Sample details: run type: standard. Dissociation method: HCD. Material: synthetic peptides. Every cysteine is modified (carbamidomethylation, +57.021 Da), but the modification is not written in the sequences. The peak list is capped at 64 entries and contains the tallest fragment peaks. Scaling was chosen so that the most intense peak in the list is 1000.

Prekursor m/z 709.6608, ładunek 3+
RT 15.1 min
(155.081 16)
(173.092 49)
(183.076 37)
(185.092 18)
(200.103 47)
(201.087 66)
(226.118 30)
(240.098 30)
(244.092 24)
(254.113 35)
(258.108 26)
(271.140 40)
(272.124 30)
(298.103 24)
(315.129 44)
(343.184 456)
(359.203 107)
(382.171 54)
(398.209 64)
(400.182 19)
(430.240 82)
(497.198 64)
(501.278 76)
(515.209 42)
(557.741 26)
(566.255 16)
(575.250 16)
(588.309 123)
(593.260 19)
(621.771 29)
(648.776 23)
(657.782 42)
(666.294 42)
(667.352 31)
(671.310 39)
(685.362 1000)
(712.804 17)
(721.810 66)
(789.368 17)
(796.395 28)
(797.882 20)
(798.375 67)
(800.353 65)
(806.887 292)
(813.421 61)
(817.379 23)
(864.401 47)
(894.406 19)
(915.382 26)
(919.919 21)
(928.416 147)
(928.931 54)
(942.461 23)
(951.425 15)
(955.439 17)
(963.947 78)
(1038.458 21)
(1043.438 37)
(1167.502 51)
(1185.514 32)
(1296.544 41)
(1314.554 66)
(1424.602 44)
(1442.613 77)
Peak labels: y3 359.203; y4 430.240; y5 501.278; y6 588.309; y7 685.362; y7^2+ 343.184; y8 813.421; y9 942.461; y16^2+ 806.887; y17^2+ 864.401; y19^2+ 963.947; b2 201.087; b3 272.124; b4 400.182; b5 515.209; b12 1185.514; b12^2+ 593.260; b13 1314.554; b13^2+ 657.782; b14 1442.613; b14^2+ 721.810; y7-H2O 667.352; y8-NH3 796.395; y8-H2O^2+ 398.209; y14-H2O^2+ 671.310; y16-H2O^2+ 797.882; y16-NH3^2+ 798.375; y18-NH3^2+ 919.919; y19-NH3^2+ 955.439; b2-H2O 183.076; b3-H2O 254.113; b4-H2O 382.171; b5-H2O 497.198; b9-H2O 894.406; b10-H2O 951.425; b11-H2O 1038.458; b12-H2O 1167.502; b13-H2O 1296.544; b13-H2O^2+ 648.776; b14-H2O 1424.602; b14-H2O^2+ 712.804; a2 173.092; internal-PS 185.092; internal-AQ 200.103; internal-QP 226.118; internal-EQ-H2O 240.098; internal-QD 244.092; internal-EQ 258.108; internal-AAQ 271.140; internal-AQD 315.129
Suggested sequence: EAAQDPRGSGSEEQPSAAPSR
Assignment confidence: 99%
Modified residues: none; Calculated monoisotopic mass: 2125.9625 Da; Error: -0.9 ppm; Neutral mass: 2125.961 Da; Order not shown by the fragments: E1-A2, P6-E12, P19-R21